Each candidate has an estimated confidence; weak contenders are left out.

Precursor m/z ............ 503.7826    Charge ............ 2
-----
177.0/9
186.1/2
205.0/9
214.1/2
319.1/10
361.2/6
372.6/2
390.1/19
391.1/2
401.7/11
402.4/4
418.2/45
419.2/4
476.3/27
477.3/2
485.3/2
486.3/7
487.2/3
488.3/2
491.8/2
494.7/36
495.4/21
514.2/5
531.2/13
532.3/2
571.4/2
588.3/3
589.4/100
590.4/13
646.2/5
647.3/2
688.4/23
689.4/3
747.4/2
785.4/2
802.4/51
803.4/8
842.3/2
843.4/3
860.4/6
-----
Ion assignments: y3 +TIK (361.2), y4 +D (476.3), y5 +I (589.4), y6 +V (688.4), y7 +N (802.4), y7^2+ (401.7), b2 +GF (205.0), b3 +N (319.1), b4 +V (418.2), b5 +I (531.2), b6 +D (646.2), b7 +T (747.4), b8 +I (860.4), y7-17 (785.4), b5-17 (514.2), b8-18 (842.3), b8-17 (843.4), a2 (177.0), a4 (390.1), precursor-18^2+ (494.7), b4 M+1 (419.2), y4 M+1 (477.3), b5 M+1 (532.3), y5 M+1 (590.4), b6 M+1 (647.3), y6 M+1 (689.4), y7 M+1 (803.4)
Likeliest peptide: GFNVIDTIK
Est. probability: 99%
Theoretical neutral mass: 1005.5495 Da
Precursor mass error: +1.1 ppm
Intensity explained: 89%
Backbone bonds with an ion: 7 of 8
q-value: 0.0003
Protein's organism: Pisum sativum

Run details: Material from Lathyrus oleraceus was analysed. The study compares root proteome responses of a highly symbiotically responsive pea genotype (k-8274) and a low-responsive genotype (k-3358) grown in non-sterile soil. Plants were left uninoculated, given mineral nitrogen, inoculated with rhizobia, or co-inoculated with rhizobia and arbuscular mycorrhizal fungi, and roots were harvested after four weeks. This deposit holds only a subset of runs (control and rhizobia plus AMF). The sample: strain: k-3358 (low responsive); material: root; treatment: non-inoculated control; time: 4 weeks growth; medium: non-sterile soil. Proteolysis was carried out with trypsin. How were the spectra acquired? On LTQ Orbitrap, using CID. Expect fragment mass errors of up to 0.5 m/z.